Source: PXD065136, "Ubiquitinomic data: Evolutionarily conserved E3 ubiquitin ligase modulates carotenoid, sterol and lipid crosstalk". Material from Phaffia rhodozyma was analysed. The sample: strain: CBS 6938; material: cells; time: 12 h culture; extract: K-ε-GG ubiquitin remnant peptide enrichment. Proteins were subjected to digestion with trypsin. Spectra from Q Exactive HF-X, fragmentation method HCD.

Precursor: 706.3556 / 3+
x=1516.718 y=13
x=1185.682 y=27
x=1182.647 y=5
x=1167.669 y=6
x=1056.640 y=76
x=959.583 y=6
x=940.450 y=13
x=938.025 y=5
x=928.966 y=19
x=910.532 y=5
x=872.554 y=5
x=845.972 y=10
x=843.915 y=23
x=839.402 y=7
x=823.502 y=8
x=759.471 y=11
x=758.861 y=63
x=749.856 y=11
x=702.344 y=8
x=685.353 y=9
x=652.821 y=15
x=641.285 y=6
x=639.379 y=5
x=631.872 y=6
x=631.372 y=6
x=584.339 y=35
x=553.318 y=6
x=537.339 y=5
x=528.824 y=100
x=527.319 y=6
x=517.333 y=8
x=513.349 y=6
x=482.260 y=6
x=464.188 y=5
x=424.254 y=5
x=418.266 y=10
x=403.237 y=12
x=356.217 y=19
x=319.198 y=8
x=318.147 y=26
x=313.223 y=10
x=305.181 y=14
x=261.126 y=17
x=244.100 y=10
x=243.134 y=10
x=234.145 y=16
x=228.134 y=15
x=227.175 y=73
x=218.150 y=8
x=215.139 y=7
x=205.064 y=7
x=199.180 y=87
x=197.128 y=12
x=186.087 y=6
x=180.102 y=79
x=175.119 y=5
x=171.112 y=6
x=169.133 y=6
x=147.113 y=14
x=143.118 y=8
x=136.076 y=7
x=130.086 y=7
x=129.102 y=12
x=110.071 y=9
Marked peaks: 110.07 immonium H, 129.10 y1-H2O, 130.09 y1-NH3, 136.08 immonium Y, 147.11 y1, 197.13 b2-CH4SO, 218.15 y2, 228.13 int GLG, 261.13 b2, 318.15 b3, 319.20 y3, 424.25 b5-CH4SO, 464.19 int PDGGH, 482.26 y4, 537.34 b6-CH4SO, 652.82 y12 2+, 702.34 y6, 749.86 y14-H2O 2+, 758.86 y14 2+, 839.40 y7, 843.92 y16 2+, 928.97 y18 2+, 940.45 y8, 1516.72 y14
Leading candidate: LM(+15.99)GLGLPDGGHLTHGYYTAK [0.99]
Mods: oxidation on M2
Elemental formula: C95H145N25O28S
Mass error: +1.8 ppm
Explained intensity: 31%
Measured neutral mass: 2116.045 Da